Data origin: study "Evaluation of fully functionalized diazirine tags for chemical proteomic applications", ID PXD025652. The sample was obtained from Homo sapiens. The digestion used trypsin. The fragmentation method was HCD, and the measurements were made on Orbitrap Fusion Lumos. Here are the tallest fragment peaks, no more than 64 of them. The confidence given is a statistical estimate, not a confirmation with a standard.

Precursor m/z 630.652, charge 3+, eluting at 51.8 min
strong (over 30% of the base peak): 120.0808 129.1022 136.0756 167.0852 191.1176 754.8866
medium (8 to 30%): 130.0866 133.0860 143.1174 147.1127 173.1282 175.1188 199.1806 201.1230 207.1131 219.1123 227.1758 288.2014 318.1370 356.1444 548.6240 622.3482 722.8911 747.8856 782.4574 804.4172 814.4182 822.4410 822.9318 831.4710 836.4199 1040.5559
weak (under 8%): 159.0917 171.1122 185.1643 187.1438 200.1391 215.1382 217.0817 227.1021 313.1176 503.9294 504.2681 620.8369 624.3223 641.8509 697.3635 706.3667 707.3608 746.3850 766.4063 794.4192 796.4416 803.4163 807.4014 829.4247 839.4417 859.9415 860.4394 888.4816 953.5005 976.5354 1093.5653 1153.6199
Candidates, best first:
1. AFYPEEISSM(ox)VLTKMK | moderate
2. AFYPEEISSMVLTKM(ox)K | very low
The doubt is over which residue is modified.
Protein match: Heat shock 70 kDa protein 1A (HSPA1A, P0DMV8) | Organism: Homo sapiens | Neutral mass: 1888.934 Da
Peak assignments under the best match:
120.08 imm F
129.10 y_1-H2O
130.09 y_1-NH3
136.08 imm Y
147.11 y_1
191.12 a_2
219.11 b_2
356.14 int(PEE)
641.85 y_11(2+)
697.36 y_12-H2O(2+)
706.37 y_12(2+)
722.89 y_13-CH4SO(2+)
746.39 y_13-NH3(2+)
754.89 y_13(2+)
804.42 y_14-CH4SO(2+)
836.42 y_14(2+)
953.50 y_8
1040.56 y_9
1153.62 y_10